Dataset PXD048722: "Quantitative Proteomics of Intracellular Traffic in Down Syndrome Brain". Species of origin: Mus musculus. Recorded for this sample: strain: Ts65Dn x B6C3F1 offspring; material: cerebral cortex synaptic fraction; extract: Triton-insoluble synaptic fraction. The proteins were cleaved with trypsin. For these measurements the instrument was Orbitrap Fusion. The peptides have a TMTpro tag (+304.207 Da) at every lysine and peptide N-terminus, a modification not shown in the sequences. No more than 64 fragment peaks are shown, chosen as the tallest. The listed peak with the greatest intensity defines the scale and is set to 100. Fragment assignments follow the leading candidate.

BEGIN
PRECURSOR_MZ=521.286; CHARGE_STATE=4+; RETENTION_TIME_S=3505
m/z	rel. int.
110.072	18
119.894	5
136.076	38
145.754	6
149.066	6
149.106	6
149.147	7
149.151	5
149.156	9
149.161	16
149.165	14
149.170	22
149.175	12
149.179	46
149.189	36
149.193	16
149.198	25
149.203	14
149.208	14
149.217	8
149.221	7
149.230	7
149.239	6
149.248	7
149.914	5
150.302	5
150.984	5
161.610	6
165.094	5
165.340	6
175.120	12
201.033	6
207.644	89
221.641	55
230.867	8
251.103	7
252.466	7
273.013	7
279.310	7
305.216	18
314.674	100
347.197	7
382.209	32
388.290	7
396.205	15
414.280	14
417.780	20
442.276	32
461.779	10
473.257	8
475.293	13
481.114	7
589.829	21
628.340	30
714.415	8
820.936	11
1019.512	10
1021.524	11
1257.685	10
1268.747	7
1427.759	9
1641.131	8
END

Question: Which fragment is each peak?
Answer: 175.120 y1, 417.780 y4++, 475.293 y5++, 589.829 y7++, 820.936 y11++, 442.276 b1, 221.641 b1++, 628.340 b3, 314.674 b3++, 396.205 b4++, 414.280 a1, 110.072 Imm-H, 136.076 Imm-Y, 305.216 intact tag

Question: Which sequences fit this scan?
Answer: HADYLNDDQKVR (99%)

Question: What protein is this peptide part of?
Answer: Unconventional myosin-Va (Myo5a, Q99104), residues 1517 to 1528.